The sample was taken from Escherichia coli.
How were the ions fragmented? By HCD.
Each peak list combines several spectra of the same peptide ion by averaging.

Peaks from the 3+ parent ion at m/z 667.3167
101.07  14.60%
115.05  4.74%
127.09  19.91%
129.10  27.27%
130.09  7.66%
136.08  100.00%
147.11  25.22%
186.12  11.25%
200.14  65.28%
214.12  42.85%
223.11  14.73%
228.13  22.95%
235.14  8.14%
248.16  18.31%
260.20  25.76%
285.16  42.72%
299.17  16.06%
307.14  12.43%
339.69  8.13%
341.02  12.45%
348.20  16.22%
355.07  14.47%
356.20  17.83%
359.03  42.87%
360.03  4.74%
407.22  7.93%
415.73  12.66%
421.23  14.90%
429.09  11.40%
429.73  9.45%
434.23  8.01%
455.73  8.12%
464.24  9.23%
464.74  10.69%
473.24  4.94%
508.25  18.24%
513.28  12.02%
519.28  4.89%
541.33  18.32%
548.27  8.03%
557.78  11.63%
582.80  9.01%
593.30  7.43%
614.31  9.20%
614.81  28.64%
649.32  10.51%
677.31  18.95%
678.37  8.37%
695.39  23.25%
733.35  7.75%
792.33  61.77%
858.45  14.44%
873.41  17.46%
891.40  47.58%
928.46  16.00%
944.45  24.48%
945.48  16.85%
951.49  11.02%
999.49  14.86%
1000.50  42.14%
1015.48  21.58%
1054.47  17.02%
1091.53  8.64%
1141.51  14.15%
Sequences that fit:
  AQRPAK(co2)YSYVDENGETK (99%)
PTMs: carboxylation on K6
Intensity explained: 36%
Protein: DNA-binding protein H-NS (hns, P0ACF8)
Protein's organism: Escherichia coli
Residues the ladder does not order: A1-R3, P4-Y7, G14-E15
Identified fragments: 136.08 Imm-Y, 792.33 y7, 891.40 y8, 129.10 y1-H2O, 147.11 y1, 677.31 y6, 248.16 y2, 356.20 b3, 1054.47 y9, 928.46 b8-H2O, 101.07 Imm-Q, 1141.51 y10, 464.74 b8-H2O++, 1091.53 b9-H2O, 678.37 b6-H2O, 339.69 b6-H2O++, 548.27 y5, 434.23 y4, 130.09 y1-NH3